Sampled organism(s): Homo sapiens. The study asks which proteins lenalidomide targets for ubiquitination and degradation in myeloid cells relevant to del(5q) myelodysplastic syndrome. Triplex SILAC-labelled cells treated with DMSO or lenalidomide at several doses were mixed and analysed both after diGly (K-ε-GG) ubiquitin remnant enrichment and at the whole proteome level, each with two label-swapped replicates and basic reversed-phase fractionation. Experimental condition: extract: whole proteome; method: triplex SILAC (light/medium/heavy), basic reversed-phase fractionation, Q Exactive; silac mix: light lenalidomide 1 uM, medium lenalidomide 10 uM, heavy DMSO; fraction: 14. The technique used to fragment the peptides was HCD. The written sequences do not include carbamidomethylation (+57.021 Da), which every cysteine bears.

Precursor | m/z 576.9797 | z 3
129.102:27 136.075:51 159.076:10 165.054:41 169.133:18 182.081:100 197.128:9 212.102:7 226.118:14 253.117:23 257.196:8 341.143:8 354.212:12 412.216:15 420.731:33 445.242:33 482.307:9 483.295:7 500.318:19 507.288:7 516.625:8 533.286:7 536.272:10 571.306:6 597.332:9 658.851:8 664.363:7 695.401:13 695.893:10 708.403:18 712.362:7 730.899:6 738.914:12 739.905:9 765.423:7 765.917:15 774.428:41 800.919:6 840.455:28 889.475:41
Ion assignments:
129.102	b2^2+
136.075	immonium Y
159.076	internal SA
169.133	internal PV-28
182.081	y1
197.128	internal PV
212.102	internal PN
226.118	internal PQ
253.117	y2
257.196	b2
341.143	internal PNE
354.212	internal PQK
412.216	b7-17^2+
420.731	b7^2+
445.242	y8^2+
482.307	b4-18
483.295	b4-17
500.318	b4
533.286	b9^2+
536.272	y5
571.306	parent-17^3+
597.332	b10^2+
664.363	y6
695.401	b12^2+
738.914	b13^2+
765.423	b14-18^2+
765.917	b14-17^2+
774.428	b14^2+
800.919	y14^2+
840.455	b7
889.475	y8
Hits: {"KKKDPNEPQKPVSAY": "99%"}
Chemical formula: C77H125N21O24; Share of listed intensity explained: 84%; Backbone bonds with an ion: 9 of 14; Residues whose order the peaks leave open: K3-D4, P5-E7, P8-Q9, P11-V12